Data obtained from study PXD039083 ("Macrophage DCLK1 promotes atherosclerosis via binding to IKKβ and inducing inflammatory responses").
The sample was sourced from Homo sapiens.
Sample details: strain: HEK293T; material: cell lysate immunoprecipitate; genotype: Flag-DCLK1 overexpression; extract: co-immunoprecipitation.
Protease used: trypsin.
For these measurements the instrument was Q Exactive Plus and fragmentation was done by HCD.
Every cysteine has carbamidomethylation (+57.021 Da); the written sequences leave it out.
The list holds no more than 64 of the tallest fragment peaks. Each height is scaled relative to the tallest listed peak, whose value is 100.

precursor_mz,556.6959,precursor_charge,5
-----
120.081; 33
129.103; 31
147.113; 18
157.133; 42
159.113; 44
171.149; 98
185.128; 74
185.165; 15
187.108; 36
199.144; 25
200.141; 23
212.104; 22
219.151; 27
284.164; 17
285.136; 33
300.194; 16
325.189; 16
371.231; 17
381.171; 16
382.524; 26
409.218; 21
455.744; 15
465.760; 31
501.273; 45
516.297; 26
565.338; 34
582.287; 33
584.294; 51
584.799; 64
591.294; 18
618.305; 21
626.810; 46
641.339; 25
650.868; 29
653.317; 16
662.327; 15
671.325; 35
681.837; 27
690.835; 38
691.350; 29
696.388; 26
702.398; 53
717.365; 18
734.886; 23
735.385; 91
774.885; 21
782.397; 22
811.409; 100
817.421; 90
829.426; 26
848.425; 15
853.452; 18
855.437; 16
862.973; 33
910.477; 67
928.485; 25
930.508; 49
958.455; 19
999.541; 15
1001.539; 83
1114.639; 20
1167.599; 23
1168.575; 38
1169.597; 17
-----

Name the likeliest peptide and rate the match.
HFNTGPKPNSTAAGVSVIALDHGFTIK (confident, 99%)

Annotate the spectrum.
imm F = 120.081, y1-H2O = 129.103, y1 = 147.113, b2 = 285.136, internal SVI = 300.194, internal SVIA = 371.231, b3-H2O = 381.171, y7++ = 409.218, y8++ = 465.760, y9++ = 501.273, y5 = 565.338, b11-H2O++ = 582.287, b11++ = 591.294, b12-NH3++ = 618.305, b12++ = 626.810, y12++ = 650.868, b13-H2O++ = 653.317, b13++ = 662.327, b14-H2O++ = 681.837, b14++ = 690.835, y6 = 702.398, b16-H2O++ = 774.885, b7 = 782.397, y7 = 817.421, y8 = 930.508, y20++ = 999.541, y9 = 1001.539, y10 = 1114.639

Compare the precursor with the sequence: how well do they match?
Theory gives m/z 556.6963; the error is then -0.8 ppm.